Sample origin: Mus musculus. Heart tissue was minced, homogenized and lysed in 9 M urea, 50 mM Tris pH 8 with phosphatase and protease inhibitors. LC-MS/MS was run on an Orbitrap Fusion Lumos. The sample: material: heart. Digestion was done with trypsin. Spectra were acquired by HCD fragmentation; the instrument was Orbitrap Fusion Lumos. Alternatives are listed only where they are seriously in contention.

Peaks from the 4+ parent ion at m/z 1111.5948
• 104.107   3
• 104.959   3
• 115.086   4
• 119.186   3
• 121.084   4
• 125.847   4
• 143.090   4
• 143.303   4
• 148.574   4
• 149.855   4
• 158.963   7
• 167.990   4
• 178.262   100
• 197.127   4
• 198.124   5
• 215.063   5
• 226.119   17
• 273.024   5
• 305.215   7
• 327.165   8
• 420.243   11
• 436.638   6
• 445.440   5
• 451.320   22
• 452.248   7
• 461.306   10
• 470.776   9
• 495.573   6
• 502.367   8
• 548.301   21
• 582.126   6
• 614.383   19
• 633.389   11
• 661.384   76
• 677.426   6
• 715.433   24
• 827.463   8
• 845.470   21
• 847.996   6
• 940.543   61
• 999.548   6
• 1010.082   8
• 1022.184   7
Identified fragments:
| m/z | ion |
|---|---|
| 451.320 | y1 +K[+304.2071] |
| 614.383 | y2 +Y |
| 715.433 | y3 +T |
| 940.543 | y5 +PQ |
| 470.776 | y5++ |
| 420.243 | b1 +[+304.2071]-D |
| 548.301 | b2 +Q |
| 661.384 | b3 +I |
| 845.470 | b5 +PS |
| 999.548 | b7 +PG |
| 1010.082 | b13++ |
| 827.463 | b5-H2O |
| 633.389 | a3 |
| 198.124 | internal-PQ-CO |
| 226.119 | internal-PQ |
| 327.165 | internal-PQT |
| 452.248 | internal-PSPGL |
| 305.215 | intact tag |
Suggested sequence: [+304.2071]-DQIPSPGLMVFPK[+304.2071]PQTALEYTFSMSEPQTYK[+304.2071] (90%)
Chemical formula: C185[13C]21H319N39[15N]6O58S2; Error: +3.1 ppm; Explained intensity: 60%; Measured neutral mass: 4442.350 Da; Residues the ladder does not order: P4-S5, P6-G7, L8-K13, P14-E26, P27-Q28